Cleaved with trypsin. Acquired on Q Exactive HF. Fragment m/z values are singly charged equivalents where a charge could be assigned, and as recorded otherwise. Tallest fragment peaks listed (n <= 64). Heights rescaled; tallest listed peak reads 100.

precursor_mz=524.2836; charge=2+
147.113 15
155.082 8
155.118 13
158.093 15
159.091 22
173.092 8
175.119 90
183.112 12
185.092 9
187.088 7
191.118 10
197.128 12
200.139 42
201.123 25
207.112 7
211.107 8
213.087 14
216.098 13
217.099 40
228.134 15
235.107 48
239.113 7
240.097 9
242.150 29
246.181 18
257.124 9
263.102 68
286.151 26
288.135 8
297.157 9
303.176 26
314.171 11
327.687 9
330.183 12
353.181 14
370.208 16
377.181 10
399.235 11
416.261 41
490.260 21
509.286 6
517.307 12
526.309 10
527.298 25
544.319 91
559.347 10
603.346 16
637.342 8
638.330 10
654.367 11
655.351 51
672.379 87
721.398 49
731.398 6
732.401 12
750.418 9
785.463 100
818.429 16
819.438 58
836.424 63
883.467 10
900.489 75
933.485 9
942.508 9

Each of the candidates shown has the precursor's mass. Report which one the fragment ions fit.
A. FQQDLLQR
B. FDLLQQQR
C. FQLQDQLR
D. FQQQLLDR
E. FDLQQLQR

Answer: E (FDLQQLQR).

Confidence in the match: 99%
Ion assignments:
mz,ion
785.463,y6
544.319,y4
175.119,y1
672.379,y5
900.489,y7
263.102,b2
655.351,y5-NH3
235.107,a2
416.261,y3
242.150,int. LQ
303.176,y2
286.151,y2-NH3
527.298,y4-NH3
370.208,int. LQQ
158.093,y1-NH3
399.235,y3-NH3
526.309,y4-H2O
883.467,y7-NH3
257.124,int. QQ